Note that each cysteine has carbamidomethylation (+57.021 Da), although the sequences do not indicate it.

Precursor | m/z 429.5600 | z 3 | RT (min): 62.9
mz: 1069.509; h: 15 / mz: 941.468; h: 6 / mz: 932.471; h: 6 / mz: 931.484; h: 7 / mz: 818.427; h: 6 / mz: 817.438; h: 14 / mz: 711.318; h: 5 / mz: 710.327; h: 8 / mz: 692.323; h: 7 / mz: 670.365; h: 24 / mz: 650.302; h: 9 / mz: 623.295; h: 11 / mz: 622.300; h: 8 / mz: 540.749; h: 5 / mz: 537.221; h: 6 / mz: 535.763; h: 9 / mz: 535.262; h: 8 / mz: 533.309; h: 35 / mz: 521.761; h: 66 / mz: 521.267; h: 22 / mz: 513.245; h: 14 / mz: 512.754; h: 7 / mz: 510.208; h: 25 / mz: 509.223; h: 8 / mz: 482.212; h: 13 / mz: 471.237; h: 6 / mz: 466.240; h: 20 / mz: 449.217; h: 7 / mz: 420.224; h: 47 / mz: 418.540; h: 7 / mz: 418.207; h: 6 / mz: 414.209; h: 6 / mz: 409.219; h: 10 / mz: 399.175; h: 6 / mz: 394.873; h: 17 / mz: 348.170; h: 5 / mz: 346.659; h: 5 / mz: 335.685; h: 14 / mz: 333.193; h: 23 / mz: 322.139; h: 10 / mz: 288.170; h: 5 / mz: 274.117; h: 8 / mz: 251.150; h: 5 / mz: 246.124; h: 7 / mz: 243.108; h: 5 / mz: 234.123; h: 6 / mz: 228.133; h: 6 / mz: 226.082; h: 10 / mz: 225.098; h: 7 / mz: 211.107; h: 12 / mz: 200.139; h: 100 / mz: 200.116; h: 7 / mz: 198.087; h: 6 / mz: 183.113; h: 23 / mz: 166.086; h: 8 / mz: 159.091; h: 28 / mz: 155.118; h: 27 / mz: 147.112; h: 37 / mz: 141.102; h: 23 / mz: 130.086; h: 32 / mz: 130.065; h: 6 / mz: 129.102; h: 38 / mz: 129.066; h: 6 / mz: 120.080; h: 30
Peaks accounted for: [(147.112, "y1 +K"), (333.193, "y2 +W"), (420.224, "y3 +S"), (533.309, "y4 +I"), (670.365, "y5 +H"), (335.685, "y5^2"), (817.438, "y6 +F"), (409.219, "y6^2"), (931.484, "y7 +N"), (466.240, "y7^2"), (228.133, "b2 +NI"), (129.102, "y1-H2O"), (130.086, "y1-NH3"), (521.267, "y8-H2O^2"), (521.761, "y8-NH3^2"), (211.107, "b2-NH3"), (200.139, "a2"), (243.108, "QN internal"), (246.124, "SW-CO internal"), (251.150, "HI internal"), (274.117, "SW internal"), (399.175, "NFH internal"), (120.080, "imm. F"), (159.091, "imm. W")]
Likeliest peptide: NIQNFHISWK [0.99]
Modified residues: none; Elemental formula: C60H87N17O15; Mass error: +1.1 ppm; Bonds covered: 8 of 9; Source protein: Alpha-actinin-1 (ACTN1, P12814); Neutral mass: 1285.658 Da; Specificity: one end was not made by the enzyme; Order not shown by the fragments: N1-I2

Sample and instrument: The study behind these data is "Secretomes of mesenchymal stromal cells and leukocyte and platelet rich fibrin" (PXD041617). Source organism: Homo sapiens. The sample: material: L-PRF conditioned medium; extract: conditioned medium, 3 kDa ultrafiltration. Digestion of the proteins employed trypsin. Acquisition details: instrument LTQ Orbitrap Elite, fragmentation HCD.